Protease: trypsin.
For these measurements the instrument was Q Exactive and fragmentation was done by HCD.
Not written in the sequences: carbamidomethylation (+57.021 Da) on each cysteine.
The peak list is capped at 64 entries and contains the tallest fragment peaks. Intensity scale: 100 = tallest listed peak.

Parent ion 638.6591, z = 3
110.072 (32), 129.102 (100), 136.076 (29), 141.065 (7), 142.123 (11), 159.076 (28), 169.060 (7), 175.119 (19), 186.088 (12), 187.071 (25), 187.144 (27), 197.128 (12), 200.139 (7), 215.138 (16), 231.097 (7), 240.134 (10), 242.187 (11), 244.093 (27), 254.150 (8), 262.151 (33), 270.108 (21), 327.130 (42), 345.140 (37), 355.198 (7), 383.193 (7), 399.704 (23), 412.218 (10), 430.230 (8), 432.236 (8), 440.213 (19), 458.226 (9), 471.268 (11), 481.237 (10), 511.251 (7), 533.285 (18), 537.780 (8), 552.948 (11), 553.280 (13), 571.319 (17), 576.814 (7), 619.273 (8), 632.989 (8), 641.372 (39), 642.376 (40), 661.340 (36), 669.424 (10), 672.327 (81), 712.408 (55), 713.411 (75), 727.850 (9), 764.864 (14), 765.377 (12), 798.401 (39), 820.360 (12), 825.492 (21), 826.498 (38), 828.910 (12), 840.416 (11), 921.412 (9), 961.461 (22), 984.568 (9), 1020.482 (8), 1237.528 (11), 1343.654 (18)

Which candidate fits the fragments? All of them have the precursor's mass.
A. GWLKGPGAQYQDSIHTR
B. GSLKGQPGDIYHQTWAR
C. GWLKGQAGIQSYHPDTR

Option B: GSLKGQPGDIYHQTWAR. Matching the b and y ions to the spectrum gives 1 for A, 15 for B and 1 for C.

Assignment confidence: 0.99
Peak labels: y11^2 = 672.33; y6 = 798.40; y5 = 661.34; H immonium = 110.07; Y immonium = 136.08; y6^2 = 399.70; y7 = 961.46; int. PGD = 270.11; y1 = 175.12; y4 = 533.29; y11 = 1343.65; b6 = 571.32; y13^2 = 764.86; y14^3 isotope = 553.28; y14^2 = 828.91; y14^3 = 552.95; b9 = 840.42; b3-H2O = 240.13; y7^2 = 481.24; y12-NH3^2 = 727.85; p-NH3^3 = 632.99; y8^2 = 537.78; y3 = 432.24; int. PGDI = 383.19